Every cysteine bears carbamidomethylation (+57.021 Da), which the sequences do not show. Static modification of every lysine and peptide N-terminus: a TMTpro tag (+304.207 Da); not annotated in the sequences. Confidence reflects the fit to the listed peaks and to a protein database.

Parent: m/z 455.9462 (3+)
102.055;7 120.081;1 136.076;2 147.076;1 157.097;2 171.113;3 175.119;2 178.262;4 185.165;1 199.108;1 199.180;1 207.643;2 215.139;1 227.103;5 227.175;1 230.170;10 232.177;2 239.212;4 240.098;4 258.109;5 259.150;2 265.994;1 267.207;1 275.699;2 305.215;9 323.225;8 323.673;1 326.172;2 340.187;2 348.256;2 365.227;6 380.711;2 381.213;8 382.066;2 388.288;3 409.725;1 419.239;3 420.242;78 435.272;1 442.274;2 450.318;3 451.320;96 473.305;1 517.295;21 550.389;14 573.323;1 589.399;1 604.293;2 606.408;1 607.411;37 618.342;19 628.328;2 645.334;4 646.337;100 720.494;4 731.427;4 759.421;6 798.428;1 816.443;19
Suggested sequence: DPELGVK
How sure: 0.99
Modified residues: only the fixed ones | Elemental formula: C49[13C]14H106N10[15N]4O18 | Calculated monoisotopic mass: 1364.8161 Da | Precursor mass error: +0.5 ppm | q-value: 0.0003 | Species: Mus musculus
Marked peaks: {"451.320": "y1", "550.389": "y2", "275.699": "y2(2+)", "607.411": "y3", "720.494": "y4", "420.242": "b1", "517.295": "b2", "646.337": "b3", "759.421": "b4", "816.443": "b5", "589.399": "y3-18", "628.328": "b3-18", "798.428": "b5-18", "618.342": "a3", "731.427": "a4", "157.097": "GV internal", "171.113": "LG internal", "199.108": "PE-28 internal", "227.103": "PE internal", "340.187": "PEL internal", "102.055": "imm E", "305.215": "intact tag"}

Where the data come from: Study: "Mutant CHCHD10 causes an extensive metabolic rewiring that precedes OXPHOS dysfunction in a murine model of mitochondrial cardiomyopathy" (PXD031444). Organism: Mus musculus. Sample conditions: material: heart. The protease used was trypsin. The measurements used Orbitrap Fusion Lumos as the mass spectrometer and HCD for fragmentation.